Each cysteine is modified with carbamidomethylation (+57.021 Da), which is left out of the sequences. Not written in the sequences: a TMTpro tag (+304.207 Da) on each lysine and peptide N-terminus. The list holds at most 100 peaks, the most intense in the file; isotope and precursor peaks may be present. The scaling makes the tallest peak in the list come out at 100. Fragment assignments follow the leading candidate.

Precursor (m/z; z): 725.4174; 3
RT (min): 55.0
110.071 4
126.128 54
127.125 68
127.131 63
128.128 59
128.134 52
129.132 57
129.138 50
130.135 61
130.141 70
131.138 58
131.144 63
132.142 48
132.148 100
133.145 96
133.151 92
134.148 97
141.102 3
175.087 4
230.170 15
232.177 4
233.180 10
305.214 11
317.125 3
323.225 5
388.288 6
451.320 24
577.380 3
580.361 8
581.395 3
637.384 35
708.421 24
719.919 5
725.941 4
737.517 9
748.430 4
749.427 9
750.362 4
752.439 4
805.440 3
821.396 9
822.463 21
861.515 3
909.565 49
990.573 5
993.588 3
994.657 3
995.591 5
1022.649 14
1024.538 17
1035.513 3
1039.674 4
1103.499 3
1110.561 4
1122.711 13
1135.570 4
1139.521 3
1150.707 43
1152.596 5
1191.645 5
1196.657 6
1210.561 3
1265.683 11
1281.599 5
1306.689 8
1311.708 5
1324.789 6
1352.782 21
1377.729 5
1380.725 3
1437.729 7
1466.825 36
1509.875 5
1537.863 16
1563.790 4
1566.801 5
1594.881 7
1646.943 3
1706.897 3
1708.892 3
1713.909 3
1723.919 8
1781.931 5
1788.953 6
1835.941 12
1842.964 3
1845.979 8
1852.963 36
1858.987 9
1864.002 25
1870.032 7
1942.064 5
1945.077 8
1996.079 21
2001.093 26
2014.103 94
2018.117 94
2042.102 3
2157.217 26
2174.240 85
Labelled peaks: 132.15 reporter ion, 134.15 reporter ion, 133.15 reporter ion, 133.15 reporter ion, 2174.24 prec, 130.14 reporter ion, 127.13 reporter ion, 131.14 reporter ion, 127.13 reporter ion, 130.14 reporter ion, 128.13 reporter ion, 131.14 reporter ion, 129.13 reporter ion, 126.13 reporter ion, 128.13 reporter ion, 129.14 reporter ion, 909.57 b3, 132.14 reporter ion, 1150.71 b5, 1466.83 b7, 637.38 y3, 451.32 y1, 708.42 y4, 822.46 y5, 1352.78 b6, 1024.54 y6, 1537.86 b8, 1022.65 b4, 1122.71 a5, 305.21 cleaved tag, 1265.68 y8, 737.52 b1, 580.36 y2, 1723.92 b10, 1594.88 b9, 1437.73 y10, 1324.79 a6, 1152.60 y7, 1509.88 a8, 1135.57 y7-NH3, 994.66 a4, 805.44 y5-NH3, 1706.90 b10-NH3
Sequence: KGDLQW(+15.99)NAGEK (prob. 90%)
Mods: oxidation on W6
Mass error: -0.4 ppm
Bonds covered: 9 of 10
From protein: Clathrin coat assembly protein AP180 (Snap91, Q05140)
Position in protein: 789-799
Observed mass: 2173.230 Da
Stretches of unproven order: G2-D3

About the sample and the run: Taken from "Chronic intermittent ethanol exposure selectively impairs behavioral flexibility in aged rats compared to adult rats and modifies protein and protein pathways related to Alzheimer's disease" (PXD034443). organism=Rattus norvegicus. Peptides were produced with trypsin as the protease. Acquisition instrument: Q Exactive HF.